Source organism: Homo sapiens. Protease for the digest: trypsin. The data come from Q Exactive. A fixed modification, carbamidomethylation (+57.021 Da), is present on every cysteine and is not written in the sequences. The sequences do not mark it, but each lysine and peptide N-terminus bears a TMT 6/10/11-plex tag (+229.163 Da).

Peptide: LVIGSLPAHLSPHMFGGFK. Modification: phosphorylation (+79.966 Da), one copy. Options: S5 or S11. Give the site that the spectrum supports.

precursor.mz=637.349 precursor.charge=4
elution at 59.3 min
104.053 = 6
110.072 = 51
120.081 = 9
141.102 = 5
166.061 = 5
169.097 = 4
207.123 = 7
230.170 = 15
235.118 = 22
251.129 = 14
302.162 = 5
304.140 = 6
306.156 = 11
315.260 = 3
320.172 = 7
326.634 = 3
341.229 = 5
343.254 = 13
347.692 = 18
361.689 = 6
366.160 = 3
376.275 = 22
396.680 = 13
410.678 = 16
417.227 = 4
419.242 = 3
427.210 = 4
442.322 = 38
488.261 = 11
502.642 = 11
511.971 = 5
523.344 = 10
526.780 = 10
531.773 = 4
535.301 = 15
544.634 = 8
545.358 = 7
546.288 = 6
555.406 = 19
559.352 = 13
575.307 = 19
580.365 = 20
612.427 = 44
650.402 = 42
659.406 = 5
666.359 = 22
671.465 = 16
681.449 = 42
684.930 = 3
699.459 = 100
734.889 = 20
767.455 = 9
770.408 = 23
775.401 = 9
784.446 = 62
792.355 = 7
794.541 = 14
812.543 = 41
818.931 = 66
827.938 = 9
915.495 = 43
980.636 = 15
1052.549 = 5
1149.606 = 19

Supporting ion data: b5 at 699.459, b6 at 812.543 and b8 at 980.636. Fit: S11, not S5. Site assignment: S11 (LVIGSLPAHLS(ph)PHMFGGFK).

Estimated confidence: 0.99
Identified fragments:
mz,ion
104.05,immonium M
110.07,immonium H
120.08,immonium F
141.10,PA-CO internal
169.10,PA internal
207.12,PH-CO internal
230.17,intact tag
235.12,PH internal
306.16,PAH internal
315.26,a1
343.25,b1
366.16,PHM internal
376.28,y1
419.24,LPAH internal
442.32,b2
523.34,y2
526.78,y7^2
544.63,b13^3
555.41,b3
559.35,b9^2
575.31,y8^2
580.37,y3
612.43,b4
650.40,b11-H3PO4^2
666.36,y10-H3PO4^2
671.47,a5
681.45,b5-H2O
699.46,b5
734.89,y11-H3PO4^2
767.46,b13-H3PO4^2
770.41,y12-H3PO4^2
812.54,b6
818.93,y13-H3PO4^2
915.50,y6
980.64,b8
1052.55,y7
1149.61,y8